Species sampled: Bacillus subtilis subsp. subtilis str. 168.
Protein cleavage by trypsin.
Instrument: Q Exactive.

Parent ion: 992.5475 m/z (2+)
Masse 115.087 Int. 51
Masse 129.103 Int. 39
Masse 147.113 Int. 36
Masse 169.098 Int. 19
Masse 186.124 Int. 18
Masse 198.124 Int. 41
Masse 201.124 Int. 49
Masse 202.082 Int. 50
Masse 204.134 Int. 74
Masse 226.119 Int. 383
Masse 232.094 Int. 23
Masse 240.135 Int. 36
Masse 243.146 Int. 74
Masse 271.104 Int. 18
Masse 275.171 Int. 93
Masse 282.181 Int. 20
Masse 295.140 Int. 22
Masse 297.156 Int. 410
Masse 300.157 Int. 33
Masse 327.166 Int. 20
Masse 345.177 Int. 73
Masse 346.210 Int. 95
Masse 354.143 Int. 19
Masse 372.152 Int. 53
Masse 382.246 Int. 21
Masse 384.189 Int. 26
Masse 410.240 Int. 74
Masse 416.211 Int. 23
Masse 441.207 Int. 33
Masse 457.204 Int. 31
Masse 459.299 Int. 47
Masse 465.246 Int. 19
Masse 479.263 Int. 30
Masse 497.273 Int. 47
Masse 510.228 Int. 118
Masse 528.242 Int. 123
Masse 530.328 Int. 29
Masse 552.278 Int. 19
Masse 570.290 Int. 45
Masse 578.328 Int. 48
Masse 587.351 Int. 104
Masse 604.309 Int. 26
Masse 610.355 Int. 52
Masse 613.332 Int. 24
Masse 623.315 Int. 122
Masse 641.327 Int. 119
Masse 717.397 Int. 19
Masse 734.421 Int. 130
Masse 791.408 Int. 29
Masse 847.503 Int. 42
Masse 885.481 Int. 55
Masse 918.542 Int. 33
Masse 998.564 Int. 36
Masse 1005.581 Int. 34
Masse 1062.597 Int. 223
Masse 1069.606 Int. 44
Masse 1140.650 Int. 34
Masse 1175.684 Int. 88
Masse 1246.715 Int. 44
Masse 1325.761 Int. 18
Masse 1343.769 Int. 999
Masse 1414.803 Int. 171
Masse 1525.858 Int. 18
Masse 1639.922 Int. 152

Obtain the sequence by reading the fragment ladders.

From precursor m/z 992.5475 and charge 2+, the neutral mass comes to 1983.080 Da.

Reading the y ions from the C-terminus, with water plus a proton (19.018) as the start:
y1 147.113: +128.095 = K
y2 204.134: +57.021 = G
y3 275.171: +71.037 = A
y4 346.210: +71.039 = A
y6 530.328: +184.118 = perhaps A + L/I (order unknown)
y7 587.351: +57.023 = G
y8 734.421: +147.070 = F
y9 847.503: +113.082 = L/I
y10 918.542: +71.039 = A
y11 1005.581: +87.039 = S
y12 1062.597: +57.016 = G
y13 1175.684: +113.087 = L/I
y14 1246.715: +71.031 = A
y15 1343.769: +97.054 = P
y16 1414.803: +71.034 = A
y18 1639.922: +225.119 = perhaps P + Q (order unknown)
Taking the last y ion from MH+ leaves 344.17 = a gap of unknown composition

Reading from the N-terminal end, the b series starts at a proton (1.007):
b2 201.124: +200.117 = perhaps L/I + S, or T + V (order unknown)
b4 345.177: +144.053 = perhaps G + S (order unknown)
b6 570.290: +225.113 = perhaps P + Q (order unknown)
b7 641.327: +71.037 = A

From these steps alone: {200.117}{144.053}{225.113}APALGSALFG{184.118}AAGK. Mass does not tell L from I, so L stands for either.

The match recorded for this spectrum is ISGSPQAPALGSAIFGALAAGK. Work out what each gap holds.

IS weighs 200.116, for the gap of 200.117.
GS weighs 144.053, for the gap of 144.053.
PQ weighs 225.111, for the gap of 225.113.
AL weighs 184.121, for the gap of 184.118.
Its calculated mass is 1983.079 Da, and the precursor gives 1983.080.

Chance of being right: 99%
Peak labels: {"129.103": "y1-H2O", "147.113": "y1", "169.098": "int AP", "186.124": "y2-H2O", "198.124": "int PQ-CO", "201.124": "b2", "204.134": "y2", "226.119": "int PQ", "232.094": "int SGS", "240.135": "b3-H2O", "275.171": "y3", "282.181": "int PAL", "297.156": "int PQA", "327.166": "b4-H2O", "345.177": "b4", "346.210": "y4", "384.189": "int SPQA", "465.246": "int PQAPA", "497.273": "int PALGSA", "530.328": "y6", "552.278": "b6-H2O", "570.290": "b6", "578.328": "int PQAPAL", "587.351": "y7", "613.332": "a7", "623.315": "b7-H2O", "641.327": "b7", "717.397": "y8-NH3", "734.421": "y8", "791.408": "b9-H2O", "847.503": "y9", "918.542": "y10", "1005.581": "y11", "1062.597": "y12", "1175.684": "y13", "1246.715": "y14", "1325.761": "y15-H2O", "1343.769": "y15", "1414.803": "y16", "1639.922": "y18"}